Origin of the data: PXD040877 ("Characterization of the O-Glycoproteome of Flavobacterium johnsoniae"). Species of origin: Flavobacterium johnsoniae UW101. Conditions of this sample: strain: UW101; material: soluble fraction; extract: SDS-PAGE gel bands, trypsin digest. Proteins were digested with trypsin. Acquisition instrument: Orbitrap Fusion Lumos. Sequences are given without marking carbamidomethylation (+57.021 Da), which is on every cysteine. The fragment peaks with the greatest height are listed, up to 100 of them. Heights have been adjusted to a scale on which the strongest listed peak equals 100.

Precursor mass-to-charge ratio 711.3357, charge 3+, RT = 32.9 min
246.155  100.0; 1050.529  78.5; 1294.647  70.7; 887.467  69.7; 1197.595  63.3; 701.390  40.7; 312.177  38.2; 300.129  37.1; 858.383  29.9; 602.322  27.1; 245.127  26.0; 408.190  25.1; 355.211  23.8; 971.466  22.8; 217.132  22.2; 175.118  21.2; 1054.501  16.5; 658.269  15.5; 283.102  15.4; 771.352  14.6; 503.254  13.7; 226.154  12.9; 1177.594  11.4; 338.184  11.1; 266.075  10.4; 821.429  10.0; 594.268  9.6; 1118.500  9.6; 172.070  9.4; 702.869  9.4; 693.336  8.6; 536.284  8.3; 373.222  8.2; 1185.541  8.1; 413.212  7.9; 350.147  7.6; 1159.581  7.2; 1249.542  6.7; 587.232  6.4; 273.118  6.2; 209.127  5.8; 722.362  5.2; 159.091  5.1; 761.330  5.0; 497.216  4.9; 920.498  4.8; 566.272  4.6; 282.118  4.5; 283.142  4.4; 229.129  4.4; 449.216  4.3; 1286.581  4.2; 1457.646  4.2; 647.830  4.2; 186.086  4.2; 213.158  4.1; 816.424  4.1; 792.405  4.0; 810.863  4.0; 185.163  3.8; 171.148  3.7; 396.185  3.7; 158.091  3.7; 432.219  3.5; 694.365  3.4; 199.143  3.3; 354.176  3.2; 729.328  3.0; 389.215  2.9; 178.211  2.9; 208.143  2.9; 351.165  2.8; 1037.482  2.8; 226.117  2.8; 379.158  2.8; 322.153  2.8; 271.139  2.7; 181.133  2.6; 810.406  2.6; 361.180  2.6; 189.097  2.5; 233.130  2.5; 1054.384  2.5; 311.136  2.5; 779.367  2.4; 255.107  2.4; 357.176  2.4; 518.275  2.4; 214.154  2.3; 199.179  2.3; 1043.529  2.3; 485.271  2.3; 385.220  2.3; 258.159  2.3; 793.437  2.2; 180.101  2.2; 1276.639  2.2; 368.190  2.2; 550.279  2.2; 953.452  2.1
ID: NGQIVVGNTMM(ox)LSLACDHR, 95%
Calculated mass: 2130.9973 Da
Mass error: -5.6 ppm
Observed mass: 2130.985 Da
Labelled peaks: 158.091 [y1-NH3], 172.070 [b2], 175.118 [y1], 255.107 [GNT-H2O internal], 271.139 [VGN internal], 273.118 [GNT internal], 282.118 [b3-H2O], 283.102 [b3-NH3], 300.129 [b3], 312.177 [y2], 396.185 [b4-NH3], 413.212 [b4], 587.232 [y4], 658.269 [y5], 729.328 [y13-CH4SO++], 761.330 [y13++], 771.352 [y6], 810.863 [y14++], 858.383 [y7], 953.452 [y8-H2O], 971.466 [y8], 1054.501 [y9-CH4SO], 1118.500 [y9], 1185.541 [y10-CH4SO], 1249.542 [y10], 1457.646 [y13-CH4SO]